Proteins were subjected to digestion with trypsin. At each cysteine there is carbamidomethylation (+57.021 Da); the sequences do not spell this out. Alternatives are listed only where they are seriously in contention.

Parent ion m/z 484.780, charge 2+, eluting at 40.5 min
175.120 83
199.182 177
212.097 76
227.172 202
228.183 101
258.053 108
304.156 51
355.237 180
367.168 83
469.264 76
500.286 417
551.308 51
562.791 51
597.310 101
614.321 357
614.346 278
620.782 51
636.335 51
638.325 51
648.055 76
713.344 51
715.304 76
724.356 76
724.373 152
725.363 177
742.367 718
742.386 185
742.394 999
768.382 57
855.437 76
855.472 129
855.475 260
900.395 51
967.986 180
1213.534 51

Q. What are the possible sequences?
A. ILQNPVER (prob. 99%)

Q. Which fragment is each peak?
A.
ion	m/z
y1 +R	175.120
y2 +E	304.156
y4 +PV	500.286
y5 +N	614.321
y6 +Q	742.386
y7 +L	855.472
b2 +IL	227.172
b3 +Q	355.237
y5-NH3	597.310
y6-H2O	724.373
y6-NH3	725.363
a2	199.182